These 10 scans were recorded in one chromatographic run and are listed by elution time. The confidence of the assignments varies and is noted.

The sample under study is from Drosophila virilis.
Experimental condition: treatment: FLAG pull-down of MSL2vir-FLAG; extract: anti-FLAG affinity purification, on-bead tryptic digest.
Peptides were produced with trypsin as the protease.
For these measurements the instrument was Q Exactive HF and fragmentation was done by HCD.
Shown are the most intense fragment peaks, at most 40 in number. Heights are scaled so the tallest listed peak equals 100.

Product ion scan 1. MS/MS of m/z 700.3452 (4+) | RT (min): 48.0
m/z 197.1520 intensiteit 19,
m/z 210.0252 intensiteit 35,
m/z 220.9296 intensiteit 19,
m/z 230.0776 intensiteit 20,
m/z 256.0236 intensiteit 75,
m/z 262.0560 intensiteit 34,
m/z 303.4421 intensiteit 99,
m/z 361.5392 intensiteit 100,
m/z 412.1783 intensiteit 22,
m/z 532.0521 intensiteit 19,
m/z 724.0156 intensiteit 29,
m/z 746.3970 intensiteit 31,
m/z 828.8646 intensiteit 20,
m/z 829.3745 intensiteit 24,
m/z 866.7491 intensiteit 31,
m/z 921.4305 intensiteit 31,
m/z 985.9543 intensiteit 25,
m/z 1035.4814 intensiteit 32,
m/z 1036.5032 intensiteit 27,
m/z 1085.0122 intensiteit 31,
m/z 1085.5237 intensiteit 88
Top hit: VVDNSIVVEGKHEEREDDHGYITR isolated at M+2
ID confidence: 0.85
Alternatives: VVDN(deam)SIVVEGKHEEREDDHGYITR isolated at M+1 (prob. 0.05)
Deamidation and a 13C precursor both add about 1 Da.
Backbone bonds with an ion: 7 of 23 | Protein match: SHSP domain-containing protein (Dvir\GJ13834, B4LGS8) | Residues: 89-112
Ions assigned (top candidate):
746.3970,y6
828.8646,y13^2+
866.7491,y22^3+
921.4305,y15^2+
985.9543,y16^2+
1035.4814,y17^2+
1085.0122,y18^2+
1085.5237,b19-H2O^2+

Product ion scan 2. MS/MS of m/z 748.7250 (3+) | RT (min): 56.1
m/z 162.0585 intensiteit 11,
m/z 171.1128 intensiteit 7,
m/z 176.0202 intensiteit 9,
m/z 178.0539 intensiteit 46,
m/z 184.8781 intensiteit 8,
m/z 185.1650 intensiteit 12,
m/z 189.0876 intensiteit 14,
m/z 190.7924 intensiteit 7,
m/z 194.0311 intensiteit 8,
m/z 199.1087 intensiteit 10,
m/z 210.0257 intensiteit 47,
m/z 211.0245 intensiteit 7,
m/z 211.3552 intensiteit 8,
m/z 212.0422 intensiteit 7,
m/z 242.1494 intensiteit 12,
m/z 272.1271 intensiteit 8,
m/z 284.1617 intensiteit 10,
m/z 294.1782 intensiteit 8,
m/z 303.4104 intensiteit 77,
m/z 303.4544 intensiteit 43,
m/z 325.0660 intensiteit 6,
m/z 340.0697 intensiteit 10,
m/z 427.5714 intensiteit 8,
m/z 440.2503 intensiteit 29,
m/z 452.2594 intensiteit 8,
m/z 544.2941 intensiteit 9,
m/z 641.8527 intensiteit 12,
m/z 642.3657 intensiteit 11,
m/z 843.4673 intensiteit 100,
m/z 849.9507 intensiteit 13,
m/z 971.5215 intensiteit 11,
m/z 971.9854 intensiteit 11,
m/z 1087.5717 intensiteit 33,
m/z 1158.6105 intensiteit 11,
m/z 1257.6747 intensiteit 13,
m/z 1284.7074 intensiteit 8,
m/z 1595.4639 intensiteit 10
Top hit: TSLNEEAAVAVAPTKEADSIAR isolated at M+1
ID confidence: 0.55
Ions assigned:
189.0876,b2
284.1617,b3-H2O
544.2941,y10^2+
849.9507,y17^2+
1087.5717,y10
1158.6105,y11
1257.6747,y12

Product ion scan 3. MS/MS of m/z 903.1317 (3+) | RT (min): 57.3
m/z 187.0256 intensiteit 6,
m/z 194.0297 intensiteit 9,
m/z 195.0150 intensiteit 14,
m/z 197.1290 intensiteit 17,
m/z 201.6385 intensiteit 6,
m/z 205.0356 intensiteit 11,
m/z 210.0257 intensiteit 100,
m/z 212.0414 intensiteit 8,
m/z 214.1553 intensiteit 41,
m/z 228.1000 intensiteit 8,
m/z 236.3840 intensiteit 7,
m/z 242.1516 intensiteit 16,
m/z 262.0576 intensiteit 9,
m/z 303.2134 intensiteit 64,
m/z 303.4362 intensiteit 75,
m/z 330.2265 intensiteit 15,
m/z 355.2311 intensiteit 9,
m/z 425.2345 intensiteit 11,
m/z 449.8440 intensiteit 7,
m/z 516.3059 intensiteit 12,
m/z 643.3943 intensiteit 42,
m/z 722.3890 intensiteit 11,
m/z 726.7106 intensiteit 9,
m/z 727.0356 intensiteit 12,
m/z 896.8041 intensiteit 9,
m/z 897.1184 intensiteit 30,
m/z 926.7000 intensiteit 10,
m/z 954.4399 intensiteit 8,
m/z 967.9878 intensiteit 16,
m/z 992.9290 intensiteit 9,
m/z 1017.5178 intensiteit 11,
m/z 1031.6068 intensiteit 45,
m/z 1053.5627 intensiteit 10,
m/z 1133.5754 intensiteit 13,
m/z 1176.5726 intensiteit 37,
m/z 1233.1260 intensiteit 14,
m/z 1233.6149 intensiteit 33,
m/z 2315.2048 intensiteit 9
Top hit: QLLSC(cam)AVC(cam)C(cam)QLLNDPYKPKDKR isolated at M+1
ID confidence: 0.90
Backbone bonds with an ion: 7 of 21
Ions assigned:
214.1553,a2
242.1516,b2
303.2134,y2
355.2311,b3
425.2345,b4-NH3
516.3059,y8^2+
643.3943,y5
896.8041,prec-H2O^3+
897.1184,prec-NH3^3+
967.9878,y15^2+
1017.5178,y16^2+
1031.6068,y8
1176.5726,y19^2+
1233.1260,y20^2+

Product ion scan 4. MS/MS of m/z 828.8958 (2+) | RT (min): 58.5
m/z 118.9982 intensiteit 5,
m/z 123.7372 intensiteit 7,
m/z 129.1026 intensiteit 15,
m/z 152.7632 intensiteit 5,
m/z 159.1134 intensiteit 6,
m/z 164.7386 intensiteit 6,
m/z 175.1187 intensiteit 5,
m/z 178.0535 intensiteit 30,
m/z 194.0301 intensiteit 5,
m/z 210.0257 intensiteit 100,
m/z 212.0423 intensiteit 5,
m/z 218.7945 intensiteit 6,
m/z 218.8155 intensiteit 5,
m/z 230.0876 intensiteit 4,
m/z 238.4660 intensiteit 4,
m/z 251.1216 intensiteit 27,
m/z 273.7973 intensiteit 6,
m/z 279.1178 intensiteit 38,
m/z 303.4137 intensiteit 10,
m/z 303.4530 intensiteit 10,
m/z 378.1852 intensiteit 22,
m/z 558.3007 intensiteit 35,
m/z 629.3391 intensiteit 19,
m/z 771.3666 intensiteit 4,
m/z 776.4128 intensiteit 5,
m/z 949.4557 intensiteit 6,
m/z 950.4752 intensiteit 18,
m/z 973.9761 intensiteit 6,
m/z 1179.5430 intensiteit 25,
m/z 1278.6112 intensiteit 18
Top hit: MFVVNDSSFAPGTQR isolated at M+1
ID confidence: 0.99
Backbone bonds with an ion: 8 of 14 | Protein match: Uncharacterized protein, isoform C (Dvir\GJ20060, A0A0Q9W5W0) | Residues: 75-89
Ions assigned:
175.1187,y1
251.1216,a2
279.1178,b2
378.1852,b3
558.3007,y5
629.3391,y6
776.4128,y7
950.4752,y9
1179.5430,y11
1278.6112,y12

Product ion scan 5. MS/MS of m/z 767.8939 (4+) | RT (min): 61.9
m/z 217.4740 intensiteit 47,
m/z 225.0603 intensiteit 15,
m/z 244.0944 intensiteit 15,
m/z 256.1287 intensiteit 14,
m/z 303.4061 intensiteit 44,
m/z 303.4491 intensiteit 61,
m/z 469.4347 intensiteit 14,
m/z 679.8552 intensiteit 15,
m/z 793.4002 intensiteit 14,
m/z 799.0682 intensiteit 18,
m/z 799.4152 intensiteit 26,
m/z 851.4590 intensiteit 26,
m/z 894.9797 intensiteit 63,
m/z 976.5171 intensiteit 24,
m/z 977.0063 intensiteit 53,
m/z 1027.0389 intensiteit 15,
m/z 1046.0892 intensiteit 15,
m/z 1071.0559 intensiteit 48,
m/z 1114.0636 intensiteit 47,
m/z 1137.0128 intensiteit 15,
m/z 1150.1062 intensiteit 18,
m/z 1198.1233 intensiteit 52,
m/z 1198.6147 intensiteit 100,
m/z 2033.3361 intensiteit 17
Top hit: ALMGGELPASSTYSGALSYHYPQAGLIRR isolated at M+2
ID confidence: 0.60
Ions assigned:
244.0944,internal-GGE
256.1287,internal-PAS
799.0682,y22^3+
851.4590,y15^2+
894.9797,y16^2+
976.5171,y17^2+
1027.0389,y18^2+
1114.0636,y20^2+
1198.1233,y22^2+
1198.6147,y22^2+ isotope

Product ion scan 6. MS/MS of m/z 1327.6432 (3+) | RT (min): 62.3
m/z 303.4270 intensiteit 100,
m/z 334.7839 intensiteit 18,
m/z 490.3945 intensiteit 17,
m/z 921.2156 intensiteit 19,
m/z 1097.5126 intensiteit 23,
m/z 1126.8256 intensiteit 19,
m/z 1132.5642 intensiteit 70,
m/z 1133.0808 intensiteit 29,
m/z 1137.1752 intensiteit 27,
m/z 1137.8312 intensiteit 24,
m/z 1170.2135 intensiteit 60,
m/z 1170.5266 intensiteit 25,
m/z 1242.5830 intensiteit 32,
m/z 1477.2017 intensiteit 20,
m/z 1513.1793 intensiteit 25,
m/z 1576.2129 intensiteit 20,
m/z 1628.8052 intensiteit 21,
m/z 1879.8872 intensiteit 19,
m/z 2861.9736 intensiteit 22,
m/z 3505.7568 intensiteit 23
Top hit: YGQTAPRQPAGDGMVVHKQELPDMDDDAQQEVIIGGL isolated at M+2
ID confidence: 0.60
Ions assigned:
1132.5642,b21^2+
1242.5830,b12
1576.2129,b29^2+

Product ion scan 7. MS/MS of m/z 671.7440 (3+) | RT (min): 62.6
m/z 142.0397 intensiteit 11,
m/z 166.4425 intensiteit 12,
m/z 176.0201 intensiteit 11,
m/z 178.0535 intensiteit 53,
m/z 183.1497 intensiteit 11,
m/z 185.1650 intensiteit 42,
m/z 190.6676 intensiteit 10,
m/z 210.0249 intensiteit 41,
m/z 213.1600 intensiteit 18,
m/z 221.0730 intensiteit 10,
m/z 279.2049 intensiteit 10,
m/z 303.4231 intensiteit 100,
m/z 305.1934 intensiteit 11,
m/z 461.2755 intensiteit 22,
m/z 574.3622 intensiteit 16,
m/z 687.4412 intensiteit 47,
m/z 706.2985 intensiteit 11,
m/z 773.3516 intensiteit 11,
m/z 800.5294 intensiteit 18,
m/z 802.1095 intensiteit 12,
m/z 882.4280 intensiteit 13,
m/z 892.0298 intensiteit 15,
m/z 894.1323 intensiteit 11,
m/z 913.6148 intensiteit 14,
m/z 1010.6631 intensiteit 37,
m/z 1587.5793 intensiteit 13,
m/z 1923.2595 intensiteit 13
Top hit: VLQYKLQEPLLLLGKEK isolated at M+1
ID confidence: 0.90
Backbone bonds with an ion: 7 of 16 | Protein match: Small ribosomal subunit protein uS9 (Dvir\GJ21938, B4LPS9) | Residues: 48-64
Ions assigned:
185.1650,a2
213.1600,b2
461.2755,y4
574.3622,y5
687.4412,y6
800.5294,y7
892.0298,y15-NH3^2+
913.6148,y8
1010.6631,y9

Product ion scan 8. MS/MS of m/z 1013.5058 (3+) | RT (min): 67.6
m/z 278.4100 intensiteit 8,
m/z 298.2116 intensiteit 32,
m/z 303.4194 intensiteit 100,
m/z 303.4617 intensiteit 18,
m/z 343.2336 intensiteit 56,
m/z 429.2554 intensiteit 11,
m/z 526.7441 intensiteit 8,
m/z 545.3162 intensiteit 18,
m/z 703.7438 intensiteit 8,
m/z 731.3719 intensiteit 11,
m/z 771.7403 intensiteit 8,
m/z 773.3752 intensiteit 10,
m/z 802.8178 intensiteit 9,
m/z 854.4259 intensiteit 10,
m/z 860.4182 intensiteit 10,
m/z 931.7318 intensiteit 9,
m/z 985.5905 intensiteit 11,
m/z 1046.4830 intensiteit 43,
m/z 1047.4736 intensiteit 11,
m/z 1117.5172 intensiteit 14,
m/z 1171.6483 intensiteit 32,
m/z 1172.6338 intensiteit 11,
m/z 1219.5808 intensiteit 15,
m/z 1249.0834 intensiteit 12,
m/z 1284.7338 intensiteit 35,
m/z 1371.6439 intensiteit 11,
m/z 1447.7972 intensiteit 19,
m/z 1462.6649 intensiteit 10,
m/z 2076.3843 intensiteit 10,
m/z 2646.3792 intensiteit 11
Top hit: LALMLSSLRGEIYQDETAADEADAMPVK isolated at M+1
ID confidence: 0.85
Alternatives: LALMLSSLRGEIYQ(deam)DETAADEADAMPVK (prob. 0.05)
Deamidation and a 13C precursor both add about 1 Da.
Backbone bonds with an ion: 12 of 27 | Protein match: Uncharacterized protein (Dvir\GJ10887, B4M473) | Residues: 523-550
Ions assigned (top candidate):
298.2116,b3
343.2336,y3
429.2554,b4
545.3162,y5
731.3719,y7
860.4182,y8
985.5905,b9
1046.4830,y10
1117.5172,y11
1171.6483,b11
1284.7338,b12
1447.7972,b13

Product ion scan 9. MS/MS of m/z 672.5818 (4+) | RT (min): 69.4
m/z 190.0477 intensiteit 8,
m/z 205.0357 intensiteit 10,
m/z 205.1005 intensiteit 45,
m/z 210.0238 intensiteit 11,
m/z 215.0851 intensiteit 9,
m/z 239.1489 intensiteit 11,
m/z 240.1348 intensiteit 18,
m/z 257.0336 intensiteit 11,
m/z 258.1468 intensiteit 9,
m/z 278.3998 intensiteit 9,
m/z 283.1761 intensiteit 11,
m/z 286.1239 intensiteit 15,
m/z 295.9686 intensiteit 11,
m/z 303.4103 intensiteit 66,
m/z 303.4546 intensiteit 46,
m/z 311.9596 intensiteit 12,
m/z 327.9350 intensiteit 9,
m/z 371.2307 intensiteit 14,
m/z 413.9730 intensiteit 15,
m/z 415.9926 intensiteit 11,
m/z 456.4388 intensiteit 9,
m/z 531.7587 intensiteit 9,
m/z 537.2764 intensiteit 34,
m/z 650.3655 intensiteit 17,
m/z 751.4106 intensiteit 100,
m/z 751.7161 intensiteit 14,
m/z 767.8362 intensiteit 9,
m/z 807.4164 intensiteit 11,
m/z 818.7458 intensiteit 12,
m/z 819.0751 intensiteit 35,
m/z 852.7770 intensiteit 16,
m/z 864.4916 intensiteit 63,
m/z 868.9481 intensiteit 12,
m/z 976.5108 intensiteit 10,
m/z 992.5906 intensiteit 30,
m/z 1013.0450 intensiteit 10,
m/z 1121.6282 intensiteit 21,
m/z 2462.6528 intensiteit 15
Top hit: MTAMDNASKNAGEMIEKLTLTFNR isolated at M+1
ID confidence: 0.90
Backbone bonds with an ion: 9 of 23 | Protein match: ATP synthase subunit gamma (Dvir\GJ10518, B4M5T2) | Residues: 253-276
Ions assigned:
205.1005,a2
215.0851,b2-H2O
286.1239,b3-H2O
371.2307,internal-IEK
537.2764,y4
650.3655,y5
751.4106,y6
818.7458,y22^3+
819.0751,y22^3+ isotope
864.4916,y7
868.9481,y15^2+
976.5108,y17^2+
992.5906,y8
1121.6282,y9

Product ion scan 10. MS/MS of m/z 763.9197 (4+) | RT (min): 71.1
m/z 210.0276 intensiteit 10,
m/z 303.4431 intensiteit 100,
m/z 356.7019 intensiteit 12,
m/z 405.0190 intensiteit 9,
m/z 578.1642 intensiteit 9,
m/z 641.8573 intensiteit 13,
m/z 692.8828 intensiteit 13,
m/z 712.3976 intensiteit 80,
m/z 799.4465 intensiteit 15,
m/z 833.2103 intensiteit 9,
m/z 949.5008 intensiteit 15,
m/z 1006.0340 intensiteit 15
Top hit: TIASVLQSQIIANDTLTSAALLDPRFHR isolated at M+1
ID confidence: 0.55
Ions assigned:
356.7019,y5^2+
641.8573,y11^2+
712.3976,y5
799.4465,y14^2+
949.5008,y17^2+
1006.0340,y18^2+